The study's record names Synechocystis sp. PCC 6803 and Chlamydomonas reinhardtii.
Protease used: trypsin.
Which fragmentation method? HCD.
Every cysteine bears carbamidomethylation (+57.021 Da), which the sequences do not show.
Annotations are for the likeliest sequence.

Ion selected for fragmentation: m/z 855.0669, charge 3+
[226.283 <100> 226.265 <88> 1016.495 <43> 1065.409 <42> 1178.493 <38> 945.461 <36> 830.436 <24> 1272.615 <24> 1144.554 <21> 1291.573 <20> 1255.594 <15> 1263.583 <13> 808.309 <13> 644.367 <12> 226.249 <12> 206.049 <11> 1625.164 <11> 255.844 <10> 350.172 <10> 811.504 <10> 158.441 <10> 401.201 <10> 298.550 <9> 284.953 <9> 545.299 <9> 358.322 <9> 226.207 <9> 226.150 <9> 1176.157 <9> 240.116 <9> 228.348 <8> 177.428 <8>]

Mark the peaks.
y4 545.299; y5 644.367; y7 830.436; y8 945.461; y9 1016.495; y10 1144.554; y11 1272.615; b6 808.309; b8 1065.409; b9 1178.493; b10 1291.573; y11-NH3 1255.594; a10 1263.583

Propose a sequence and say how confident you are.
RYDEEDEQLLQQADADVLQER
ID confidence: 99%

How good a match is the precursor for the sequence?
Theoretical m/z 855.0684; mass error -1.8 ppm.